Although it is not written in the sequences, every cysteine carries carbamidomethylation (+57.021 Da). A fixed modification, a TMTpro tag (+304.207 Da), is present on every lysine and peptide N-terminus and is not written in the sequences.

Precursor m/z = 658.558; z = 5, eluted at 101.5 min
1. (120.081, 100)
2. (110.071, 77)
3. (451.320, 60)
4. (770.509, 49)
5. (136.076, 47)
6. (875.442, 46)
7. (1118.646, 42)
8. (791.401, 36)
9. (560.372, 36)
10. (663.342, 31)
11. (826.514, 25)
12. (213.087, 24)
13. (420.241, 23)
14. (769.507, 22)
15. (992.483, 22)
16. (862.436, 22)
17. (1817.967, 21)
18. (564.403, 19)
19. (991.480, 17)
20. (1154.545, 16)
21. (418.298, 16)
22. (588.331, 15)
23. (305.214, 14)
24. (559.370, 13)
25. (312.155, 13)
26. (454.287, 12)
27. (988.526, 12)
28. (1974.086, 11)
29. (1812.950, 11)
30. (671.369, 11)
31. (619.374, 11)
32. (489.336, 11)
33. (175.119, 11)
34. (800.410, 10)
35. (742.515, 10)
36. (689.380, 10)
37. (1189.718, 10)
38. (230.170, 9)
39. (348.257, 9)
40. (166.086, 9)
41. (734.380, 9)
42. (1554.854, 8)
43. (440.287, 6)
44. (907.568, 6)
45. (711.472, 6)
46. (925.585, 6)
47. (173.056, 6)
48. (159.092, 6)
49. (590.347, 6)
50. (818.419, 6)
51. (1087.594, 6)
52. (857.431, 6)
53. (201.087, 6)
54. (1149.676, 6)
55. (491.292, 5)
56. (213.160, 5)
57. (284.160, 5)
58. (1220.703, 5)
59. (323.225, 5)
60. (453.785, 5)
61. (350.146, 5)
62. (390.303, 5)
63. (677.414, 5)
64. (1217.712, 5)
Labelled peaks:
y1 +K 451.320
y2 +L 564.403
y3 +F 711.472
b1 +D 420.241
b3 +PA 588.331
b4 +T 689.380
b5 +E 818.419
b6 +G 875.442
b7 +I 988.526
b8 +V 1087.594
b4-H2O 671.369
b5-H2O 800.410
b6-H2O 857.431
imm H 110.071
imm F 120.081
intact tag 305.214
Interpretation: DPATEGIVLIGEIGGHAEENAAEFLK
Confidence: fairly confident
Also possible: none
Chemical formula: C134[13C]14H236N32[15N]4O47
Calculated monoisotopic mass: 3287.7535 Da
Backbone bonds with an ion: 10 of 25
Source protein: Succinate--CoA ligase [ADP/GDP-forming] subunit alpha, mitochondrial (Suclg1, P13086)
Protein positions: 246-271
Residues the ladder does not order: P2-A3, L9-E23

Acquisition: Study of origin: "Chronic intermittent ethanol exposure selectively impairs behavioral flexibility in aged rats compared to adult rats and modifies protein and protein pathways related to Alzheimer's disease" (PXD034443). The sample was obtained from Rattus norvegicus. The sample: material: hippocampus; time: young adult (8 weeks old at start); tmt mix: ethanol gavage and water gavage rats; fraction: 18. The sample was digested using trypsin. The peptides were measured on Q Exactive HF.